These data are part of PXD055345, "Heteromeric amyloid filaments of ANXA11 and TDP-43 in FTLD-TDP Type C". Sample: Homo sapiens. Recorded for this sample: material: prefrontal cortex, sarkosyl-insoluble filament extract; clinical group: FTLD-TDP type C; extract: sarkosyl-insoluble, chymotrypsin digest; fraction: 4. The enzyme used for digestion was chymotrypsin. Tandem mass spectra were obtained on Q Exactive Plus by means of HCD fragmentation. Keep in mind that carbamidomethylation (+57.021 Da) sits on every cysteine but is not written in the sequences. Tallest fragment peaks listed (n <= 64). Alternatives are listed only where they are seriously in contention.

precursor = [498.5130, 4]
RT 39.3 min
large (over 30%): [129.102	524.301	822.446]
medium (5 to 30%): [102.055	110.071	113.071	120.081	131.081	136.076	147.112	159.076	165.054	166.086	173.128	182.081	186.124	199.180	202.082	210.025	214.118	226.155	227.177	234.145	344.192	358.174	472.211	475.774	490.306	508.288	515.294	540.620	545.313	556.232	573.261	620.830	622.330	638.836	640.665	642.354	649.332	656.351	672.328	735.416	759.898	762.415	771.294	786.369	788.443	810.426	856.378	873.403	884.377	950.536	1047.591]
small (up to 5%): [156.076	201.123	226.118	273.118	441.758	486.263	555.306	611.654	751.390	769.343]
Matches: {"ASNVTNKNDPKSINSRVF": "99%"}
Calculated monoisotopic mass: 1990.0232 Da; Explained intensity: 55%; Backbone bonds with an ion: 13 of 17; From protein: RNA-binding protein Raly (RALY, Q9UKM9); Location: 7-24; Taxon: Homo sapiens; Measured neutral mass: 1990.023 Da; Order taken from the database: N6-K7, N8-D9, S15-V17
Peak identities:
  166.086 y1 +F
  508.288 y4 +SRV
  622.330 y5 +N
  735.416 y6 +I
  822.446 y7 +S
  950.536 y8 +K
  475.774 y8++
  1047.591 y9 +P
  524.301 y9++
  638.836 y11++ +ND
  759.898 y13++ +NK
  810.426 y14++ +T
  540.620 y14+++
  611.654 y16+++ +NV
  640.665 y17+++ +S
  159.076 b2 +AS
  273.118 b3 +N
  515.294 y9-H2O++
  751.390 y13-NH3++
  131.081 a2
  173.128 internal VT-CO
  186.124 internal NV-CO
  201.123 internal VT
  202.082 internal SN
  214.118 internal NV
  226.155 internal PK
  344.192 internal TNK
  358.174 internal KND
  472.211 internal NKND
  120.081 F immonium